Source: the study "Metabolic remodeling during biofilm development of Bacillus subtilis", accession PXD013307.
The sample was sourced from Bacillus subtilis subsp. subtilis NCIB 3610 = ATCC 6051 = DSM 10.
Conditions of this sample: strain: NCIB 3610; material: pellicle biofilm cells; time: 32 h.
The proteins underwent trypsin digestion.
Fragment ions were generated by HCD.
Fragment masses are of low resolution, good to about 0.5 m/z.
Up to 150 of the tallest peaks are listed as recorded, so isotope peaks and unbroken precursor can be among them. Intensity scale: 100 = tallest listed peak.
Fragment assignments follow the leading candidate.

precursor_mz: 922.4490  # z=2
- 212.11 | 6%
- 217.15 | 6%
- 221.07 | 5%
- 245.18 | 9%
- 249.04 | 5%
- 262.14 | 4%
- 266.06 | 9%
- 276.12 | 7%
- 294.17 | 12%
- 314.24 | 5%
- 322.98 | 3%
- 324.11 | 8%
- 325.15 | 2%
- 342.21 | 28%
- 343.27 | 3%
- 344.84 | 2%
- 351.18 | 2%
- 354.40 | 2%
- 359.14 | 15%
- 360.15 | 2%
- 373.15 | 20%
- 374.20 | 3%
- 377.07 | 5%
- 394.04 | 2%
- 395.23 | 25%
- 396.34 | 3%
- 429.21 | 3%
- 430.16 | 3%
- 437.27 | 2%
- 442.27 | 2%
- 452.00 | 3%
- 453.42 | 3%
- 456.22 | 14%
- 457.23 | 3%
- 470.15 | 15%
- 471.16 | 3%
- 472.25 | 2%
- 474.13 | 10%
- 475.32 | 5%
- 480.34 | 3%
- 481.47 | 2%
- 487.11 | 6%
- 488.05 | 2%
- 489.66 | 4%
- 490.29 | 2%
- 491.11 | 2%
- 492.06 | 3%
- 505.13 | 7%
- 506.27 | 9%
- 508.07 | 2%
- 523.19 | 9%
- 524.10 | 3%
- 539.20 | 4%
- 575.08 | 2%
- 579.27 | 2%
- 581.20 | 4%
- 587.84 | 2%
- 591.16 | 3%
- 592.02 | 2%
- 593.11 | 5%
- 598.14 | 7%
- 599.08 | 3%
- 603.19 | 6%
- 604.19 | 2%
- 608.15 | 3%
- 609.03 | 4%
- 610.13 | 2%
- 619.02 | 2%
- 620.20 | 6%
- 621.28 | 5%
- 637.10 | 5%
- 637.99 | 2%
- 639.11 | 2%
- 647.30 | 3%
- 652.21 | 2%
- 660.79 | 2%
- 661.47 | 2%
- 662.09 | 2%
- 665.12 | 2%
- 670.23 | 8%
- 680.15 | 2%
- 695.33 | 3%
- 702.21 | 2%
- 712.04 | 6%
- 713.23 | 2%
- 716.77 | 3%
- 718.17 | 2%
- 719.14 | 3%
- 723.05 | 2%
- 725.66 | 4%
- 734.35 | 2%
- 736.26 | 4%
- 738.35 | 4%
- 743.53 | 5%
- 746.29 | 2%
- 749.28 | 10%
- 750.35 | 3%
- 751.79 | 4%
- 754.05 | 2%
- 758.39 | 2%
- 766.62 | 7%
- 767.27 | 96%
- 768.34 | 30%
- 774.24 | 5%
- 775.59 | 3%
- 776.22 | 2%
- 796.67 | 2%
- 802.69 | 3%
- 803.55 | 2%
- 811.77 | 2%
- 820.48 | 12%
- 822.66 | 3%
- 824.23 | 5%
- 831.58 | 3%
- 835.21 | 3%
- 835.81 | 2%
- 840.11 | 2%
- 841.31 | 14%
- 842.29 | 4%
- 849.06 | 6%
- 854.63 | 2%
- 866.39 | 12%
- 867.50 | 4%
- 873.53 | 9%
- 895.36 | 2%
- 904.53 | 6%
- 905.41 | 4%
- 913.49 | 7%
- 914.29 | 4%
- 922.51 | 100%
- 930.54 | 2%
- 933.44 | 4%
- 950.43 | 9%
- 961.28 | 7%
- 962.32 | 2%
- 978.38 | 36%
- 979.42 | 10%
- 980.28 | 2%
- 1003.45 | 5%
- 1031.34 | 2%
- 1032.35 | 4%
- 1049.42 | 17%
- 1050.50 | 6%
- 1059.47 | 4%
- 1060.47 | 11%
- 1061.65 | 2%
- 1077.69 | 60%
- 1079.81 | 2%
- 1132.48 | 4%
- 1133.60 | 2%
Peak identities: 276.12 is y2-H2O; 294.17 is y2; 324.11 is b3-H2O; 342.21 is b3; 395.23 is y3; 396.34 is y3 isotope; 470.15 is b4; 471.16 is b4 isotope; 506.27 is y4-NH3; 523.19 is y4; 524.10 is y4 isotope; 581.20 is b5-NH3; 598.14 is b5; 599.08 is b5 isotope; 670.23 is y5; 695.33 is b6-NH3; 749.28 is y6-H2O; 767.27 is y6; 768.34 is y6 isotope; 820.48 is y13++; 841.31 is b7; 842.29 is b7 isotope; 866.39 is y7; 867.50 is y7 isotope; 978.38 is b8; 979.42 is b8 isotope; 1003.45 is y8; 1049.42 is a9; 1059.47 is b9-H2O; 1060.47 is b9-NH3; 1061.65 is b9-NH3 isotope
Candidates:
* FGHQQNEHVPFQTFK (prob. 0.99)
Formula: C85H118N24O23; Theoretical neutral mass: 1842.8802 Da; Share of listed intensity explained: 40%; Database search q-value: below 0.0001; From protein: Threonine--tRNA ligase 2 (thrZ, P18256); Location: 612-626; Residues whose order the peaks leave open: F1-G2, N6-E7, F14-K15